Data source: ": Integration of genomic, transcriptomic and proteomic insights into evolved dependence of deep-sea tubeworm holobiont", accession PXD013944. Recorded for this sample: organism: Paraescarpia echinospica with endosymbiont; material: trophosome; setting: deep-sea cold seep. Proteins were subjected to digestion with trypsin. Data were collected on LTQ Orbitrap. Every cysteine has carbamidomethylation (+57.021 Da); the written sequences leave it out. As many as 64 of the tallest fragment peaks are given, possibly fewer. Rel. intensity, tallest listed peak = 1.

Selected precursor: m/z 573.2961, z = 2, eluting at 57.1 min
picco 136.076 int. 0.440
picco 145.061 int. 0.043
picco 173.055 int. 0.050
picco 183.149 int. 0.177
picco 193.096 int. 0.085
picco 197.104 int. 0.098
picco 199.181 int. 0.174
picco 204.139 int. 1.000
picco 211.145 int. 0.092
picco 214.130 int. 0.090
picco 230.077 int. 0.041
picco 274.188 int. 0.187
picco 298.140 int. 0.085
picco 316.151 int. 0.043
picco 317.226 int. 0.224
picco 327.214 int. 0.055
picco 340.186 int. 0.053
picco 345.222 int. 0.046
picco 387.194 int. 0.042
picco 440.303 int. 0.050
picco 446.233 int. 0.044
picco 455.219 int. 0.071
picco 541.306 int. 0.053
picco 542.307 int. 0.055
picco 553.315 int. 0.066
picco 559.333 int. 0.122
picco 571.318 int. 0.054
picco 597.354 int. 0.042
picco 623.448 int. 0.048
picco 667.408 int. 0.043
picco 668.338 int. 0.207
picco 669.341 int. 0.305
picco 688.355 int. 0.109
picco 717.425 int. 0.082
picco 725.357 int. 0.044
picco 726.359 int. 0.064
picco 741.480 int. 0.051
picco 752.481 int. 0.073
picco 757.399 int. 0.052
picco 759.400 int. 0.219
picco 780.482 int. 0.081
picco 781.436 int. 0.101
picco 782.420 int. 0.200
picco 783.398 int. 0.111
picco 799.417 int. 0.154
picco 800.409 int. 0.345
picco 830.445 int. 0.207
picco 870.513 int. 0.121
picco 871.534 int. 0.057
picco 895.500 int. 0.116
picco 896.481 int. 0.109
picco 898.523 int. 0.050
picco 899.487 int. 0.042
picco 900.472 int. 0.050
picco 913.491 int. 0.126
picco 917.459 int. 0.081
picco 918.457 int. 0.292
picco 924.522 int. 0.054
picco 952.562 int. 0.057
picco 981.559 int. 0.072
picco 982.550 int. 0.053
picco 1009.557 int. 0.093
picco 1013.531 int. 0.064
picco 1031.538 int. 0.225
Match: DSLAAELGDVR
Confidence: high
PTMs: none
Precursor mass error: +4.6 ppm
Share of listed intensity explained: 14%
Cleavages seen: 5 of 10
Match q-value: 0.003
Order not fixed by the main ion series: D1-L3, E6-L7, G8-D9, V10-R11
Assignments: y2 +VR 274.19, y4 +GD 446.23, y6 +EL 688.36, y7 +A 759.40, y8 +A 830.45, b3 +DSL 316.15, b4 +A 387.19, y5-H2O 541.31, y10-NH3 1013.53, b3-H2O 298.14